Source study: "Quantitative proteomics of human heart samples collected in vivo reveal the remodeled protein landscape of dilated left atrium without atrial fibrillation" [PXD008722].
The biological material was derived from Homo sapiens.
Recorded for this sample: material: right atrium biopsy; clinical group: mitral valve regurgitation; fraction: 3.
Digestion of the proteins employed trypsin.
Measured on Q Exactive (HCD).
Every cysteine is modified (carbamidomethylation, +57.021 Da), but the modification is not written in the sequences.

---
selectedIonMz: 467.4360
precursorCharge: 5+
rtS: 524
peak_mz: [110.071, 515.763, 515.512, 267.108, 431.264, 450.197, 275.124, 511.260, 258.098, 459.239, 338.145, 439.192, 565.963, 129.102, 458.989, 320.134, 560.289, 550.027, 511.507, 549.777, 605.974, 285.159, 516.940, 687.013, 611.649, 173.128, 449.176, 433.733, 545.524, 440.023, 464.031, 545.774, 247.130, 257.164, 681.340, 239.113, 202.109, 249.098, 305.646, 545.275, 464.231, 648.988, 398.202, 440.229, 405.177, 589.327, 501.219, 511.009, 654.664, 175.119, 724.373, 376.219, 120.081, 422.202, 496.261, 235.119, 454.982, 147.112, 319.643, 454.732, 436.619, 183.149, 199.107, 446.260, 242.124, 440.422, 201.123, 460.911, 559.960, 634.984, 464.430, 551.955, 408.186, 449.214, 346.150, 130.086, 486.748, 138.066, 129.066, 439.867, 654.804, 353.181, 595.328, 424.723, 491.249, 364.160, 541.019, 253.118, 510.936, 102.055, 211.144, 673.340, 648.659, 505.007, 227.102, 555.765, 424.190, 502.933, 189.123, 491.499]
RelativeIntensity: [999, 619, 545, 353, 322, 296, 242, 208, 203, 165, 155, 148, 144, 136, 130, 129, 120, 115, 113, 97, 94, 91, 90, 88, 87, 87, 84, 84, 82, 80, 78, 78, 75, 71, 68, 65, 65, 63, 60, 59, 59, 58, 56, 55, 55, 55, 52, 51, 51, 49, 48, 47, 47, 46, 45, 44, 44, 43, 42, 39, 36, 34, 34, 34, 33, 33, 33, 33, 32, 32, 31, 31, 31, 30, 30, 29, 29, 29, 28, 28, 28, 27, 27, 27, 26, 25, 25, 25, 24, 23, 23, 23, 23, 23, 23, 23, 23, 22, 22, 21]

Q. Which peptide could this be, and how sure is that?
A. {"HHPEHFSGRPREDRVPHSR": "confident, 99%"}

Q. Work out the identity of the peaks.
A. 102.06 -> immonium E | 110.07 -> immonium H | 120.08 -> immonium F | 138.07 -> b2++ | 175.12 -> y1 | 247.13 -> a2 | 275.12 -> b2 | 319.64 -> b5++ | 346.15 -> internal HPE-H2O | 364.16 -> internal HPE | 376.22 -> y6++ | 424.72 -> y7-H2O++ | 433.73 -> y7++ | 440.02 -> y18^5 | 464.03 -> parent-NH3^5 | 464.23 -> parent-NH3^5 iso1 | 464.43 -> parent-NH3^5 iso2 | 496.26 -> y4 | 501.22 -> b4 | 516.94 -> y13+++ | 565.96 -> y14+++ | 595.33 -> y5 | 611.65 -> y15+++ | 654.66 -> y16+++ | 687.01 -> y17+++